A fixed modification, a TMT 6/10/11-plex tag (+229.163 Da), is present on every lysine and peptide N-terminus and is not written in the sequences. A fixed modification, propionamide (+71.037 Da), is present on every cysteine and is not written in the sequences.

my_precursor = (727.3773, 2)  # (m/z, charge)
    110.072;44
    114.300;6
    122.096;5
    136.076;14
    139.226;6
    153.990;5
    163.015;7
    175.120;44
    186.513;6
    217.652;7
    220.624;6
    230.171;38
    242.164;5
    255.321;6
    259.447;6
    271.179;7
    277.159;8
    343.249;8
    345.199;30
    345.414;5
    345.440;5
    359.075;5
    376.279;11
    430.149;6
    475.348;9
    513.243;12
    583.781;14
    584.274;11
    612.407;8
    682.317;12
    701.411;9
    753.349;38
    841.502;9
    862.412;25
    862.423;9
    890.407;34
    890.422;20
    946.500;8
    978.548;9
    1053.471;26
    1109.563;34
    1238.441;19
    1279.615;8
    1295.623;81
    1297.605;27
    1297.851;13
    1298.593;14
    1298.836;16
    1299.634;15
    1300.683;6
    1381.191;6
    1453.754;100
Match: DYCAHYLIR (secure)
Modified residues: only the fixed ones
Formula: C63[13C]4H101N16[15N]O17S
Theoretical neutral mass: 1452.7387 Da
Precursor mass error: +1.0 ppm
Intensity explained: 54%
Protein match: NADH dehydrogenase [ubiquinone] 1 beta subcomplex subunit 7 (Ndufb7, Q9CR61)
Protein positions: 57-65
Order not fixed by the main ion series: none
Identified fragments:
    110.072;44 immonium H
    114.300;6 n/a
    122.096;5 n/a
    136.076;14 immonium Y
    139.226;6 n/a
    153.990;5 n/a
    163.015;7 n/a
    175.120;44 y(1)
    186.513;6 n/a
    217.652;7 n/a
    220.624;6 n/a
    230.171;38 whole tag
    242.164;5 n/a
    255.321;6 n/a
    259.447;6 n/a
    271.179;7 y(2)-NH3
    277.159;8 n/a
    343.249;8 n/a
    345.199;30 b(1)
    345.414;5 n/a
    345.440;5 n/a
    359.075;5 n/a
    376.279;11 n/a
    430.149;6 n/a
    475.348;9 n/a
    513.243;12 n/a
    583.781;14 b(7)²⁺
    584.274;11 n/a
    612.407;8 n/a
    682.317;12 b(3)
    701.411;9 y(5)
    753.349;38 b(4)
    841.502;9 n/a
    862.412;25 a(5)
    862.423;9 n/a
    890.407;34 b(5)
    890.422;20 n/a
    946.500;8 y(7)
    978.548;9 n/a
    1053.471;26 b(6)
    1109.563;34 y(8)
    1238.441;19 n/a
    1279.615;8 n/a
    1295.623;81 n/a
    1297.605;27 n/a
    1297.851;13 n/a
    1298.593;14 n/a
    1298.836;16 n/a
    1299.634;15 n/a
    1300.683;6 n/a
    1381.191;6 n/a
    1453.754;100 precursor

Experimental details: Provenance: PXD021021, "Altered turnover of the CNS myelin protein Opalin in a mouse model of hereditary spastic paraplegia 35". Source species: Mus musculus. Sample details: material: brain myelin; mixed conditions: wild type and FA2H knockout at 6, 13 and 17 months. Proteins were cut into peptides with trypsin. The data come from LTQ Orbitrap Velos. Where isotope peaks gave a fragment's charge, it was converted to its singly charged m/z.